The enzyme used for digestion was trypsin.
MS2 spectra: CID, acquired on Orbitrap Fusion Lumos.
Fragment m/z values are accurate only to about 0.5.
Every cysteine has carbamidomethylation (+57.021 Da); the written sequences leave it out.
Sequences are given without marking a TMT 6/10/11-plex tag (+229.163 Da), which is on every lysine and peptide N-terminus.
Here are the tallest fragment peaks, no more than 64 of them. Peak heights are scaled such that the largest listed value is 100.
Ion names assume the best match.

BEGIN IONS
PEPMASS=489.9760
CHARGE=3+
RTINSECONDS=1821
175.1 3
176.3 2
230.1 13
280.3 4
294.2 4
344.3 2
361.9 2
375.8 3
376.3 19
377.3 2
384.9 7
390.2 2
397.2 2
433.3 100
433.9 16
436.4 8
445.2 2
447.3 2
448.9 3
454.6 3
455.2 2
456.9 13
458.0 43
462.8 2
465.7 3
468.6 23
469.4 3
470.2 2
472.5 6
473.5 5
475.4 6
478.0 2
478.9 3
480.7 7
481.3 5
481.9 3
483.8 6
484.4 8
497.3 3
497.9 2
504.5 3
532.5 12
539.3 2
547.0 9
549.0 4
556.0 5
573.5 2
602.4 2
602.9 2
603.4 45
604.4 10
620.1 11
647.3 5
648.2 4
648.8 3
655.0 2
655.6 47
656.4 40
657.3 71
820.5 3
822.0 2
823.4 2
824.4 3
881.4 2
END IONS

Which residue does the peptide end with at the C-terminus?
Lysine (K).

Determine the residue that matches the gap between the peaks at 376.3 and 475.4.
The distance between the peaks is 99.1, which fits the residue mass of valine (V), 99.1.

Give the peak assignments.
376.3 [y_1 +K], 475.4 [y_2 +V], 532.5 [y_3 +G], 603.4 [y_4 +A], 433.3 [b_3 2+ +KYD], 468.6 [b_4 2+ +A], 497.3 [b_5 2+ +G], 547.0 [b_6 2+ +V], 484.4 [precursor-H2O 3+], 377.3 [y_1 M+1], 604.4 [y_4 M+1]

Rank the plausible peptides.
{"KYDAGVK": "confident, 99%"}